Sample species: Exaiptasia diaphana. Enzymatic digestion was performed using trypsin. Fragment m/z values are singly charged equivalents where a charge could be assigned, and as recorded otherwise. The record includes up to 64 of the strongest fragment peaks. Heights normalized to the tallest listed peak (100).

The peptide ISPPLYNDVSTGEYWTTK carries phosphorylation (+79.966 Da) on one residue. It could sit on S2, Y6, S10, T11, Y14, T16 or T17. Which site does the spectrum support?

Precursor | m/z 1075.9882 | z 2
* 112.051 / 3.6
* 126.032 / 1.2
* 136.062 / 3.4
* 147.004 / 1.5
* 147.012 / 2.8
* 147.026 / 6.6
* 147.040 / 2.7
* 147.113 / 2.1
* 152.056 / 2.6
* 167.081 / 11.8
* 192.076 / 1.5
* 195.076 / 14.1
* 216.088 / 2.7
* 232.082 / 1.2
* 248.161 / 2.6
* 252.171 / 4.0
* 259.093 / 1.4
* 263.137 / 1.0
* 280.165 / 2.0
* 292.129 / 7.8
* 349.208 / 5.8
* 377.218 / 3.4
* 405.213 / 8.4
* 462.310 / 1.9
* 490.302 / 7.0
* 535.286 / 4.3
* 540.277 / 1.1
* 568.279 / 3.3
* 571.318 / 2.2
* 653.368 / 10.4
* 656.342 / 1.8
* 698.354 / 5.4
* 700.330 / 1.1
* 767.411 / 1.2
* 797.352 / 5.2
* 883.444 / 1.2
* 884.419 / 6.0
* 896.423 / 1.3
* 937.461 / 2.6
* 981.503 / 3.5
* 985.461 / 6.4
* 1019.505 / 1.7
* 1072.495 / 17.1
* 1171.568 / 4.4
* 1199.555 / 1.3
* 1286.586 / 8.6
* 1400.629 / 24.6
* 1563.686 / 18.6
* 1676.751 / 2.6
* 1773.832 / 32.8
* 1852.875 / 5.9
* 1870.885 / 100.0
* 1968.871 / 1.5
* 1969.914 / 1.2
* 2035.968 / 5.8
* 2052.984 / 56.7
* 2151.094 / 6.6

S2 is the site: IS[+79.9663]PPLYNDVSTGEYWTTK. With the modification on S2 there is a fit to y13 at 1563.686, y15 at 1773.832 and y16 at 1870.885; with it on Y6 there is not. Compatible with y12 at 1400.629, y15 at 1773.832 and y16 at 1870.885: S2. Not compatible: S10. Checked against y12 at 1400.629, y15 at 1773.832 and y16 at 1870.885: S2 fits, no fit for T11.

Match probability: 99%
Fragment assignments:
y1: 147.113
y2: 248.161
b3-H3PO4: 280.165
y3: 349.208
b4-H3PO4: 377.218
b5-H3PO4: 490.302
y4: 535.286
b6-H3PO4: 653.368
y5: 698.354
PPLYND internal: 700.330
b7-H3PO4: 767.411
y7: 884.419
b9-H3PO4: 981.503
y8: 985.461
y9: 1072.495
y10: 1171.568
y11: 1286.586
y12: 1400.629
y13: 1563.686
y15: 1773.832
y16-H2O: 1852.875
y16: 1870.885